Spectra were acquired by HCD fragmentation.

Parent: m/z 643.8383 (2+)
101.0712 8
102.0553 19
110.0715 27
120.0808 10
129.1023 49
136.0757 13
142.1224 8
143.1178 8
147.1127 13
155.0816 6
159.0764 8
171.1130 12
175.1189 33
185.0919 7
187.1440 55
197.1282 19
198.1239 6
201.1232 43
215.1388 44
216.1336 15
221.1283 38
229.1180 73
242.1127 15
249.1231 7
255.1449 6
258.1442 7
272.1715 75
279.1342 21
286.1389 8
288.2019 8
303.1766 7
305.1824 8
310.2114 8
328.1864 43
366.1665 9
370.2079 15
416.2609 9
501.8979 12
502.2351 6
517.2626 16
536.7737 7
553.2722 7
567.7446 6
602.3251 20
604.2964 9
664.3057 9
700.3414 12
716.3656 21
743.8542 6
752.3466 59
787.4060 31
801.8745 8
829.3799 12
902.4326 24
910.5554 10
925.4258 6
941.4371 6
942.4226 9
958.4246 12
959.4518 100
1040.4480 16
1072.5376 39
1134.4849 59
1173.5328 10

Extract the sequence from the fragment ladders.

Precursor (2+) at m/z 643.8383: neutral mass 1285.662 Da.

For the y series, read from the C-terminus and start from water plus a proton (19.018):
y1 175.1189: +156.1011 = R
y2 303.1766: +128.0577 = Q
y3 416.2609: +113.0843 = L/I
y? 602.3251: +186.0642 = perhaps W, or A + D, or E + G (order unknown)
y? 716.3656: +114.0405 = N
y? 787.4060: +71.0404 = A
y? 902.4326: +115.0266 = D
y? 959.4518: +57.0192 = G
y? 1072.5376: +113.0858 = L/I
Step from the last y ion to MH+: 214.13 = perhaps L/I + T (order unknown)

Putting the steps together: {214.13}LGDAN{186.0642}LQR. This is not a full sequence. Any L could be I.

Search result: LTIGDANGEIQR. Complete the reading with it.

The gap of 214.13 is LT, calculated 214.132.
The gap of 186.0642 is GE, calculated 186.064.
Whole peptide: calculated 1285.663 Da, measured 1285.662.

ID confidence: 99%
Identified fragments: 959.4518 y9; 187.1440 a2; 215.1388 b2; 1072.5376 y10; 175.1189 y1; 787.4060 y7; 902.4326 y8; 716.3656 y6; 602.3251 y5; 197.1282 b2-H2O; 102.0553 E immonium; 416.2609 y3; 942.4226 y9-NH3; 310.2114 b3-H2O; 286.1389 IGD internal; 101.0712 Q immonium; 303.1766 y2; 536.7737 y10²⁺; 941.4371 y9-H2O